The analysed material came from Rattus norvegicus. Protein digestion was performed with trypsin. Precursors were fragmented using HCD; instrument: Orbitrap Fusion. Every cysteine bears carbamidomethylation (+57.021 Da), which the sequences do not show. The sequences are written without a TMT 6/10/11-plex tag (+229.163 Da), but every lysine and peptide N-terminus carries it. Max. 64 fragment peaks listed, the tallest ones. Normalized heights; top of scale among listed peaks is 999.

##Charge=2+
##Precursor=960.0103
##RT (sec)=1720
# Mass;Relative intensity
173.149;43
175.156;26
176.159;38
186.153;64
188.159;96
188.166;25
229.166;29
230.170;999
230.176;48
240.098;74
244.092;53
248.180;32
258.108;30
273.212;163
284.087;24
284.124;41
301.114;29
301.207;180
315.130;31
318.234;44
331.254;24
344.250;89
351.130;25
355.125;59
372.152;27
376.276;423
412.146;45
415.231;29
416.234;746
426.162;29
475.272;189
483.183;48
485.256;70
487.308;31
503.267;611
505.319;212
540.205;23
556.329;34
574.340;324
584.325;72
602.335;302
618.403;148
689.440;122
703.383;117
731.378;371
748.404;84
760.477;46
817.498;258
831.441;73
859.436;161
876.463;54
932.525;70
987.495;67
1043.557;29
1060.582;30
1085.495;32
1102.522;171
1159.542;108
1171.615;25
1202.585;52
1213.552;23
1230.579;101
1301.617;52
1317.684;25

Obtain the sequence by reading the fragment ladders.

A precursor at m/z 960.0103 with charge 2+ means a neutral mass of 1918.006 Da.

The y ions, taken from the C-terminus, build up from water plus a proton (19.018):
y1 376.276: +357.258 = K(+229.16)
y2 505.319: +129.043 = E
y3 618.403: +113.084 = L/I
y4 689.440: +71.037 = A
y5 760.477: +71.037 = A
y6 817.498: +57.021 = G
y7 932.525: +115.027 = D
y8 1060.582: +128.057 = Q
y10 1317.684: +257.102 = a gap (could be A + W, or C(+57.02) + P, or E + Q, in either order)
Beyond the last y ion, up to the whole peptide (MH+): 601.33 = tentatively W + W, after taking off the terminal +229.16

The b ions, taken from the N-terminus, build up from a proton (1.007):
b1 301.207: +300.200 = A with the terminal +229.16
b2 416.234: +115.027 = D
b3 503.267: +87.033 = S
b4 602.335: +99.068 = V
b5 731.378: +129.043 = E
b6 859.436: +128.058 = Q
b7 987.495: +128.059 = Q
b8 1102.522: +115.027 = D
b9 1159.542: +57.020 = G
b10 1230.579: +71.037 = A
b11 1301.617: +71.038 = A
Step from the last b ion to MH+ less water: 599.39 = residues left unassigned

So the match is ADSVEQQDGAALEK, and its mass works out to 1918.005 Da. The ladders do not distinguish L from I.

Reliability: secure
Labelled peaks: [(230.17, "intact tag"), (240.10, "int(EQ-H2O)"), (244.09, "int(QD)"), (258.11, "int(EQ)"), (273.21, "a1"), (301.11, "int(QDG)"), (301.21, "b1"), (315.13, "int(DGAA)"), (372.15, "int(QQD)"), (376.28, "y1"), (416.23, "b2"), (475.27, "a3"), (485.26, "b3-H2O"), (487.31, "y2-H2O"), (503.27, "b3"), (505.32, "y2"), (574.34, "a4"), (584.33, "b4-H2O"), (602.34, "b4"), (618.40, "y3"), (689.44, "y4"), (703.38, "a5"), (731.38, "b5"), (760.48, "y5"), (817.50, "y6"), (831.44, "a6"), (859.44, "b6"), (932.53, "y7"), (987.50, "b7"), (1043.56, "y8-NH3"), (1060.58, "y8"), (1085.50, "b8-NH3"), (1102.52, "b8"), (1159.54, "b9"), (1171.62, "y9-NH3"), (1202.59, "a10"), (1213.55, "b10-NH3"), (1230.58, "b10"), (1301.62, "b11"), (1317.68, "y10")]